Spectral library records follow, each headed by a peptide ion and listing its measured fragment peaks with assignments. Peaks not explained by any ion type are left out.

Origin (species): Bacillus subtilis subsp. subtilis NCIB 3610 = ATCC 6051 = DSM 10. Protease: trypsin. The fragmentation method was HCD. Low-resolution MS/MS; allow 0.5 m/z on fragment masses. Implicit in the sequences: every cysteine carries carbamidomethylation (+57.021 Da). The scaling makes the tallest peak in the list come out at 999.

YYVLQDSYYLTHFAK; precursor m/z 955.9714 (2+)
218.16 64 y2
299.07 752 a2
327.16 999 b2
365.15 86 y3
426.15 321 b3
427.17 130 b3 13C
502.22 203 y4
503.27 66 y4 13C
603.16 166 y5
604.17 65 y5 13C
716.36 105 y6
743.82 89 y12++
879.44 73 y7
1129.47 62 y9
How sure: 99%

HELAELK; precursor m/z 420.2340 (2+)
239.09 274 a2
242.18 97 y2-H2O
243.12 120 y2-NH3
249.15 191 b2-H2O
260.18 769 y2
267.09 719 b2
371.15 95 y3-H2O
389.27 55 y3
411.33 54 precursor-H2O++
443.22 155 y4-NH3
451.12 453 b4
452.19 66 b4 13C
552.18 151 a5
562.10 79 b5-H2O
573.27 243 y5
574.35 62 y5 13C
580.15 999 b5
581.16 188 b5 13C
665.23 56 a6
684.25 64 y6-H2O
693.23 128 b6
702.30 284 y6
How sure: 90%
Other candidates: HEALELK (prob. 5%)

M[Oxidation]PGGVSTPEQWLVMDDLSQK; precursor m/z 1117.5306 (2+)
227.14 553 b2-H2O
245.13 442 b2
359.12 289 b4
362.14 650 y3
430.13 641 a5
458.19 834 b5
475.31 417 y4
527.13 322 b6-H2O
590.19 430 y5
836.35 999 y7
935.33 718 y8
1048.54 513 y9
How sure: 99%

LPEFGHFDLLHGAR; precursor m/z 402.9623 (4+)
220.67 875 y4++
303.18 999 y3
356.18 249 y9+++
440.21 899 y4
464.69 277 y8++
472.35 240 b8++
499.47 854 y13+++
533.39 420 y9++
553.20 355 y5
562.04 616 y10++
635.49 740 y11++
666.25 288 y6
691.00 347 y12-H2O++
781.32 311 y7
928.58 473 y8
How sure: 99%